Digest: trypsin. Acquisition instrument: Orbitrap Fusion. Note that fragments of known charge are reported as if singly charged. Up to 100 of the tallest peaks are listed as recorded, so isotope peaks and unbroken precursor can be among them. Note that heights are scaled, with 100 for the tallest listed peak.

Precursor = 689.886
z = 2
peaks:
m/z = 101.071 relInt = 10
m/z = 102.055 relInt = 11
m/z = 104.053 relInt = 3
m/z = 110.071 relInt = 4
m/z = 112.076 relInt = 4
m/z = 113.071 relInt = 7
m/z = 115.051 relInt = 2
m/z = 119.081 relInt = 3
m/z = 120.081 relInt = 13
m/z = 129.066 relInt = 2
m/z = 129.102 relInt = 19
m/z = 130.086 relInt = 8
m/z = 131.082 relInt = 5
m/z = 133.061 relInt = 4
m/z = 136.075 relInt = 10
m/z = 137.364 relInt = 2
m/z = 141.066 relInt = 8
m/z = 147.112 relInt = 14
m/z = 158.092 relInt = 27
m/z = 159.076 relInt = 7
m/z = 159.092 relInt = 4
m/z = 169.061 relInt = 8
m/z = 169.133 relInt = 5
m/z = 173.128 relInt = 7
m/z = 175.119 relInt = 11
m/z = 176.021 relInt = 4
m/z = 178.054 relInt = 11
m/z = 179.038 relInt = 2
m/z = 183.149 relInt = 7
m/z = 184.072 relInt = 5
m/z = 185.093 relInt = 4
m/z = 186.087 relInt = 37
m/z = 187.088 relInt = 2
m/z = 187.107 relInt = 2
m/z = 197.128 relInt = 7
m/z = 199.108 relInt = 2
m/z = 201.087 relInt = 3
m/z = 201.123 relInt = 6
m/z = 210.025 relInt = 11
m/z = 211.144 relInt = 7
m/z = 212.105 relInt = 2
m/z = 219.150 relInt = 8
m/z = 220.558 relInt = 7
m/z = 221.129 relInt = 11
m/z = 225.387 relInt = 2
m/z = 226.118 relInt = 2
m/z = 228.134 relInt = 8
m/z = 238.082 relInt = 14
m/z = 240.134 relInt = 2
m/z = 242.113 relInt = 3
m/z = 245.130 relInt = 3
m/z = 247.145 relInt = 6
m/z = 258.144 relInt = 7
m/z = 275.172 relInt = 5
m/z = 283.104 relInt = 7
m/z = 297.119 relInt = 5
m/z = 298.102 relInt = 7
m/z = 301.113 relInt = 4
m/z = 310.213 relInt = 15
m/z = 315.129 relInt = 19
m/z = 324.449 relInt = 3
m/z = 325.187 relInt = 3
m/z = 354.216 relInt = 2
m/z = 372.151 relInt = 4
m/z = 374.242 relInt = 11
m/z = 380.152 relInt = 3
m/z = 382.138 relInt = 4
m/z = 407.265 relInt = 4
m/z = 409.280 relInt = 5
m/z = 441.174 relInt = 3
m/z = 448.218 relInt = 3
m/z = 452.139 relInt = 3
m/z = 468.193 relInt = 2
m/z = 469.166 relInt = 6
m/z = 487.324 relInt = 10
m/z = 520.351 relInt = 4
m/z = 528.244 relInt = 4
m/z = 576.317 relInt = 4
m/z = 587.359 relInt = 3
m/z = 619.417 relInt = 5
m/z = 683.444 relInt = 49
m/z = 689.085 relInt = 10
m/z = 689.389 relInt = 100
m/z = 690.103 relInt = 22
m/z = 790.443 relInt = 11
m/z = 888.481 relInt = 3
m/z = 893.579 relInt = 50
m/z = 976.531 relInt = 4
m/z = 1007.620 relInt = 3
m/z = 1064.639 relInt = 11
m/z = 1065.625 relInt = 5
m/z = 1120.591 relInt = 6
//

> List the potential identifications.
NAEGNPLPVIVQK
ID confidence: 99%

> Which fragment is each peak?
m/z 101.071: imm. Q
m/z 102.055: imm. E
m/z 129.102: y1-H2O
m/z 130.086: y1-NH3
m/z 147.112: y1
m/z 158.092: a2
m/z 169.061: b2-NH3
m/z 169.133: int(PV-CO)
m/z 183.149: int(PL-CO)
m/z 186.087: b2
m/z 187.088: b2 13C
m/z 197.128: int(PV)
m/z 201.087: int(AE)
m/z 211.144: int(PL)
m/z 212.105: int(NP)
m/z 228.134: int(VQ)
m/z 258.144: y2-NH3
m/z 275.172: y2
m/z 283.104: int(EGN-H2O)
m/z 297.119: b3-H2O
m/z 298.102: b3-NH3
m/z 301.113: int(EGN)
m/z 310.213: int(LPV)
m/z 315.129: b3
m/z 325.187: int(NPL)
m/z 372.151: b4
m/z 374.242: y3
m/z 407.265: int(PLPV)
m/z 409.280: int(PVIV)
m/z 469.166: b5-NH3
m/z 487.324: y4
m/z 520.351: int(PLPVI)
m/z 619.417: int(PLPVIV)
m/z 683.444: y6
m/z 893.579: y8
m/z 1007.620: y9
m/z 1064.639: y10

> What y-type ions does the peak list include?
y1, y2, y3, y4, y6, y8, y9 and y10.